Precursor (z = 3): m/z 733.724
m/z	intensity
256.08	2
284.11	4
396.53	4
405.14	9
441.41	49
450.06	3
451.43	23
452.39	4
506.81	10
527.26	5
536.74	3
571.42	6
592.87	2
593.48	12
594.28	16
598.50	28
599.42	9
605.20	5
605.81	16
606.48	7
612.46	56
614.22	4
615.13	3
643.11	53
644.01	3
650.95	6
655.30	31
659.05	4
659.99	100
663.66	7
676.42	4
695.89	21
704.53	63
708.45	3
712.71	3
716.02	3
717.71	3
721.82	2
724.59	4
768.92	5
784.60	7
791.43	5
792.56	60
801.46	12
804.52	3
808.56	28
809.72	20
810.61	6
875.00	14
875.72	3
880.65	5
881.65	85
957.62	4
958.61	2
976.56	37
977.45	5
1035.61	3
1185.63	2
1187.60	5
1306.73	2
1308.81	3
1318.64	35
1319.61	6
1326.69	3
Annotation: 451.43 y1 +K[+304.2071] | 598.50 y2 +F | 784.60 y3 +W | 881.65 y4 +P | 441.41 y4++ | 506.81 y5++ +M | 612.46 y7++ +PN | 704.53 y9++ +PS | 768.92 y10++ +E | 792.56 b4 | 976.56 b6 +PS | 1187.60 b8 +PN | 594.28 b8++ | 1318.64 b9 +M | 659.99 b9++ | 708.45 b10++ +P | 801.46 b11++ +W | 875.00 b12++ +F | 650.95 b9-H2O++ | 452.39 y1 isotope | 599.42 y2 isotope | 977.45 b6 isotope | 1319.61 b9 isotope
Likeliest peptide: [+304.2071]-NMLEPSPNMPWFK[+304.2071] (high)
Molecular formula: C89[13C]14H157N19[15N]4O25S2; Theoretical neutral mass: 2198.1513 Da; Bonds covered: 8 of 12; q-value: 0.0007; Protein's organism: Mus musculus; Precursor neutral mass: 2198.150 Da; Order taken from the database: N1-L3, P5-S6, P7-N8

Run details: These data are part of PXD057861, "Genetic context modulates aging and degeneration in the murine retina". The analysed material came from Mus musculus. The proteins were cleaved with trypsin. Spectra from Orbitrap Eclipse, fragmentation method CID. Fragment tolerance: 0.5 m/z.